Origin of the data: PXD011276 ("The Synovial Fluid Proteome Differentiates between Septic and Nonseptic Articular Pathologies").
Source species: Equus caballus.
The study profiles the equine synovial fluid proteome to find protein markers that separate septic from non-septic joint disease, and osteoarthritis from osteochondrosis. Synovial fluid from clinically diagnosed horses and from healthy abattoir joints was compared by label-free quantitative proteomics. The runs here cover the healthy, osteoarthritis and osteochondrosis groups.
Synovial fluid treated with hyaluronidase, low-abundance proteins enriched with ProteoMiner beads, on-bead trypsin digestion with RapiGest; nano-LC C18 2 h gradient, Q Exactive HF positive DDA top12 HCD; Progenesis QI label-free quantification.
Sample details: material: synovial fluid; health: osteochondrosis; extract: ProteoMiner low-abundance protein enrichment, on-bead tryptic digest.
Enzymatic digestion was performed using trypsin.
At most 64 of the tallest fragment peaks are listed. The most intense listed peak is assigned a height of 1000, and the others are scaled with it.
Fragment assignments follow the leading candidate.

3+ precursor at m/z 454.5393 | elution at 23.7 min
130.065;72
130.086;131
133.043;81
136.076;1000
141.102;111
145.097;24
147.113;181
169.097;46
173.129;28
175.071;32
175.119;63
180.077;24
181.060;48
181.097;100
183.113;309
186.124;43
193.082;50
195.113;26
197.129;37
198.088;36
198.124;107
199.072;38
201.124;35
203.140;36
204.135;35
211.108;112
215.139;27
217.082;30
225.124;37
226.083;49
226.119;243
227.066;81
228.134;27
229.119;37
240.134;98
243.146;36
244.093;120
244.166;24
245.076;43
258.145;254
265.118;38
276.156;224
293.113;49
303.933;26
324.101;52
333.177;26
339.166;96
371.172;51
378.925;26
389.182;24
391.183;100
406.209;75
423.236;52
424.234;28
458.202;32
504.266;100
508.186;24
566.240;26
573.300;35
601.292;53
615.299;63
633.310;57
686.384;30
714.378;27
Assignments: 147.11 (y1 +K), 276.16 (y2 +E), 391.18 (y3 +D), 504.27 (y4 +L), 633.31 (y5 +E), 243.15 (b2 +(cam)-GK), 406.21 (b3 +Y), 566.24 (b4 +C(cam)), 130.09 (y1-NH3), 258.15 (y2-H2O), 615.30 (y5-H2O), 226.12 (b2-NH3), 389.18 (b3-NH3), 201.12 (internal LD-CO), 217.08 (internal DE-CO), 227.07 (internal DE-H2O), 229.12 (internal LD), 245.08 (internal DE), 265.12 (internal YE-CO), 293.11 (internal YE), 324.10 (internal YC(cam)), 133.04 (imm C(cam)), 136.08 (imm Y)
Possible identities: {"(cam)-GKYC(cam)YELDEK": "70%"}
Measured neutral mass: 1360.596 Da